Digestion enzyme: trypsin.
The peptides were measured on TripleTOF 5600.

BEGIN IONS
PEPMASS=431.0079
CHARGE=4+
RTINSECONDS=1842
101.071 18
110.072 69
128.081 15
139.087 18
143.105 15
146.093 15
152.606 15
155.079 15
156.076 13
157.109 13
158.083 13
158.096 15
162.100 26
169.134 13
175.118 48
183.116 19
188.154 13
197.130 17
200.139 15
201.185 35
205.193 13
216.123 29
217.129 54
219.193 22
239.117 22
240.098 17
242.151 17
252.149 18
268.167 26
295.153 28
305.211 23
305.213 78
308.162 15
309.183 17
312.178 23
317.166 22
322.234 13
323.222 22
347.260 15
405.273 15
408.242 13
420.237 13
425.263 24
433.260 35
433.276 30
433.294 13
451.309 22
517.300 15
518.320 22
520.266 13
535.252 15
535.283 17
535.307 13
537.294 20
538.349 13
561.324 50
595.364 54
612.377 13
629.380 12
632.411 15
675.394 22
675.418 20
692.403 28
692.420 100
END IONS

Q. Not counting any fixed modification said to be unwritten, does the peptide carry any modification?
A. Yes, specifically an iTRAQ 8-plex tag on the N-terminus.

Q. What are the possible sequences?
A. [iTRAQ8plex]-QQLQQVPGLLHR
Certainty: 0.99
Not ruled out: none found

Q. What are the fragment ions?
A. 101.071 (imm. Q), 110.072 (imm. H), 157.109 (y1-H2O), 175.118 (y1), 268.167 (int. PGL), 295.153 (y2-NH3), 305.213 (whole tag), 312.178 (y2), 405.273 (a1), 408.242 (y3-NH3), 425.263 (y3), 433.276 (b1), 538.349 (y4), 561.324 (b2), 595.364 (y5), 675.394 (y6-NH3), 692.420 (y6)

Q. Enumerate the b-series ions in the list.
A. b1 and b2.